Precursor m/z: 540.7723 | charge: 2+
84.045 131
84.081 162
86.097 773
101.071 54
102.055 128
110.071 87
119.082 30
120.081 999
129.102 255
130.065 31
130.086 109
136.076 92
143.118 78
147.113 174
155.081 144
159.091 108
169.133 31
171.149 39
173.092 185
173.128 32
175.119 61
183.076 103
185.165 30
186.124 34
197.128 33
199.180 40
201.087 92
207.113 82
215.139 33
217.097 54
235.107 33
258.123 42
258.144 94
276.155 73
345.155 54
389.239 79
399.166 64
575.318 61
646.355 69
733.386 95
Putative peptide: EAFSAWLEK
How sure: confident
Molecular formula: C51H73N11O15 | Theoretical neutral mass: 1079.5288 Da | Precursor error: +1.2 ppm | Bonds covered: 7 of 8 | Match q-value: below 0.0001 | Organism: Aliivibrio salmonicida
Fragment ions:
E-H2O immonium 84.045
K-NH3 immonium 84.081
L/I immonium 86.097
a1 102.055
F immonium 120.081
y1-H2O 129.102
y1-NH3 130.086
y1 147.113
W immonium 159.091
a2 173.092
b2-H2O 183.076
b2 201.087
int. FS-CO 207.113
int. FS-H2O 217.097
int. FS 235.107
int. AW 258.123
y2-H2O 258.144
y2 276.155
int. SAW 345.155
y3 389.239
y4 575.318
y5 646.355
y6 733.386

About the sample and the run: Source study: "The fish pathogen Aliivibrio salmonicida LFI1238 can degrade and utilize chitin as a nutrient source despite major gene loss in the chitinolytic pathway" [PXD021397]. The sample comes from Aliivibrio salmonicida LFI1238. Sample details: strain: LFI1238; medium: minimal medium with 1% beta-chitin as sole carbon source; time: mid-exponential phase. Digest: trypsin. Which instrument and fragmentation? Q Exactive and HCD.